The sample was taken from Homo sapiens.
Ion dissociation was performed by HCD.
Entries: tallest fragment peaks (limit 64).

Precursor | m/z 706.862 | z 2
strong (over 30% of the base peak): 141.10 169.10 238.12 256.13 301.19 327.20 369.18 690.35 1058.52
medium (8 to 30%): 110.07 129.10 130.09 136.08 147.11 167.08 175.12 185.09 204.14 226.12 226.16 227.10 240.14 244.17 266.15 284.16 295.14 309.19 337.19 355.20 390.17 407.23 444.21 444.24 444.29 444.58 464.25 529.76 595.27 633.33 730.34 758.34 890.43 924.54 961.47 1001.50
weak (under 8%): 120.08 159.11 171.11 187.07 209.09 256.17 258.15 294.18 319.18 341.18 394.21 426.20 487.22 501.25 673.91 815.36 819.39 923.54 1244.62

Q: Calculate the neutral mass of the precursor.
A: Neutral mass = 2 × (m/z − 1.00728) = 1411.709 Da.

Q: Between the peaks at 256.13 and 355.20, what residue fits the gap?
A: Measured gap 99.07 versus residue mass 99.07: a match to valine (V).

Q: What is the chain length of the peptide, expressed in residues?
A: Number of residues: 14.

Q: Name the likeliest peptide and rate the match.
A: APSVPAAEPEYPKG
How sure: 90%

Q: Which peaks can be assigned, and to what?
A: y_2+ (204.14); y_3+ (301.19); y_4+ (464.25); y_6+ (690.35); y_7+ (819.39); y_8+ (890.43); y_9+ (961.47); y_10+ (1058.52); y_10++ (529.76); y_12+ (1244.62); b_2+ (169.10); b_3+ (256.13); b_4+ (355.20); y_3-NH3+ (284.16); b_3-H2O+ (238.12); b_4-H2O+ (337.19); a_2+ (141.10); a_4+ (327.20); internal PS-H2O (167.08); internal PS (185.09); internal EP-H2O (209.09); internal PK (226.16); internal EP (227.10); internal PAA (240.14); internal PAAE (369.18); internal PEY (390.17); internal PEYP (487.22); internal PAAEPE (595.27); imm Y (136.08)

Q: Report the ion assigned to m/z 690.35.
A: The signal at m/z 690.35 corresponds to y_6+, namely the last 6 residues (PEYPKG), charge 1+.

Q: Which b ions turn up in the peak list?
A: b2, b3 and b4.

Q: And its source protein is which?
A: Adenylate kinase 2, mitochondrial (AK2, P54819), residues 2 to 15.

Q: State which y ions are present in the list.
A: y2, y3, y4, y6, y7, y8, y9, y10 and y12.